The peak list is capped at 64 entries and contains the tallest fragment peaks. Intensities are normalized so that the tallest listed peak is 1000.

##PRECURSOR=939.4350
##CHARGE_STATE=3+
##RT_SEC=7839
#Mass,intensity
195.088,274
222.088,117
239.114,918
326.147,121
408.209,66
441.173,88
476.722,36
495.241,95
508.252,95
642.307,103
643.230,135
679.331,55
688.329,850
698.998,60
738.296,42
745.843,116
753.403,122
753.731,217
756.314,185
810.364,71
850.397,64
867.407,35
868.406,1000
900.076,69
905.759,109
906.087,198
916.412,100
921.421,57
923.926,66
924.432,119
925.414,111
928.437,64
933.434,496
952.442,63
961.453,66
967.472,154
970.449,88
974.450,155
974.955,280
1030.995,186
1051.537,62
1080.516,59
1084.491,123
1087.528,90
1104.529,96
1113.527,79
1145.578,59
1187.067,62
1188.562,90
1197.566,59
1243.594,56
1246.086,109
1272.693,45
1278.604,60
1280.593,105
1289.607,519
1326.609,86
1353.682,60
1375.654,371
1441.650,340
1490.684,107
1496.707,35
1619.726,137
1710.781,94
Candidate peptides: {"THSDSDILTNIEDPSSHVPEFSSSSK": 0.99}
Modified residues: none; Calculated monoisotopic mass: 2815.2784 Da; Bonds covered: 18 of 25; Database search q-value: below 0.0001; Order taken from the database: T1-H2, S5-D6, P19-E20, S23-K26
Fragment assignments: {"408.209": "y4", "495.241": "y5 +S", "642.307": "y6 +F", "868.406": "y8 +PE", "967.472": "y9 +V", "1104.529": "y10 +H", "1278.604": "y12 +SS", "1375.654": "y13 +P", "688.329": "y13²⁺", "1490.684": "y14 +D", "745.843": "y14²⁺", "1619.726": "y15 +E", "810.364": "y15²⁺", "923.926": "y17²⁺ +NI", "974.450": "y18²⁺ +T", "1030.995": "y19²⁺ +L", "1087.528": "y20²⁺ +I", "1188.562": "y22²⁺ +SD", "1246.086": "y23²⁺ +D", "1289.607": "y24²⁺ +S", "239.114": "b2 +TH", "326.147": "b3 +S", "441.173": "b4 +D", "643.230": "b6 +SD", "756.314": "b7 +I", "970.449": "b9 +LT", "1084.491": "b10 +N", "1197.566": "b11 +I", "1326.609": "b12 +E", "1441.650": "b13 +D", "925.414": "b17²⁺", "974.955": "b18²⁺ +V", "850.397": "y8-H2O", "679.331": "y13-H2O²⁺", "1280.593": "y24-H2O²⁺", "738.296": "b7-H2O", "952.442": "b9-H2O", "476.722": "b9-H2O²⁺", "916.412": "b17-H2O²⁺", "933.434": "precursor-H2O³⁺", "508.252": "int(PSSHV)", "924.432": "y17²⁺ M+1"}

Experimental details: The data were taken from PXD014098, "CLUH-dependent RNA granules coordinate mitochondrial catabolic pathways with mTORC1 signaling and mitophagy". Sample species: Mus musculus. Sample conditions: material: primary hepatocytes; genotype: liver-specific Cluh knockout. The proteins underwent trypsin digestion. The instrument was Q Exactive, and the fragmentation method was HCD.